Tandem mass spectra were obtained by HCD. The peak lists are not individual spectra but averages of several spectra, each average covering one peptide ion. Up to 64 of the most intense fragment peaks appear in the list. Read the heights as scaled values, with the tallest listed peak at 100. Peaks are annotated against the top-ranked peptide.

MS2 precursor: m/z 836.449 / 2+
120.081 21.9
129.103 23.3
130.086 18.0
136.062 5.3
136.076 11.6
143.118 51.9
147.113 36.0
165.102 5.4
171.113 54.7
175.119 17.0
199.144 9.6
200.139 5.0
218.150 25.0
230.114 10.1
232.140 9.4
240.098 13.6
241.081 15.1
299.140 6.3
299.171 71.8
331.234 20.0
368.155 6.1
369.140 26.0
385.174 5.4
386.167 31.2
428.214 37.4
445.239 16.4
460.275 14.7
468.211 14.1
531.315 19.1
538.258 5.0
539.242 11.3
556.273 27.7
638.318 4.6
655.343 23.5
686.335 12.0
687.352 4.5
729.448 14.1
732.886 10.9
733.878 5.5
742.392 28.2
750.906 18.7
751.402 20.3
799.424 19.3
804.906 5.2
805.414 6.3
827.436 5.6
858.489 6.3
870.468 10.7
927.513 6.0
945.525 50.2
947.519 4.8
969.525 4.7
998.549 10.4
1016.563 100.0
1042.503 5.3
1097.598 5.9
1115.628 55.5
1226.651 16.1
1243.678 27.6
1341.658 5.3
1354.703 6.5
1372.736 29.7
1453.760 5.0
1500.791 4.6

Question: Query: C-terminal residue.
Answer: The residue is lysine (K).

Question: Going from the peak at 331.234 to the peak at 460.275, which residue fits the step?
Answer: The gap amounts to 129.041; the matching residue is glutamate (E) at residue mass 129.043.

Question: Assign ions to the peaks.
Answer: 299.17 -> b3+, 171.11 -> b2+, 143.12 -> a2+, 428.21 -> b4+, 147.11 -> y1+, 386.17 -> internal QEQ, 742.39 -> y13-H2O++, 556.27 -> b5+, 218.15 -> y2+, 655.34 -> b6+, 129.10 -> y1-H2O+, 751.40 -> y13++, 331.23 -> y3+, 531.32 -> y5+, 130.09 -> y1-NH3+, 460.28 -> y4+, 539.24 -> b5-NH3+, 368.16 -> internal QEQ-H2O, 827.44 -> parent-H2O++, 1341.66 -> b12+, 200.14 -> y2-H2O+, 538.26 -> b5-H2O+, 638.32 -> b6-NH3+

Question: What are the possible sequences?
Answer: AVQEQVASEK(+71.04)AELAK
Estimated probability: 99%

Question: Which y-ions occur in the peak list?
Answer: y1, y2, y3, y4, y5 and y13.

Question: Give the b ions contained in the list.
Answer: b2, b3, b4, b5, b6 and b12.

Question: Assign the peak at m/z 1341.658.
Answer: m/z 1341.658: b12+, the first 12 residues (AVQEQVASEKAE), charge 1+.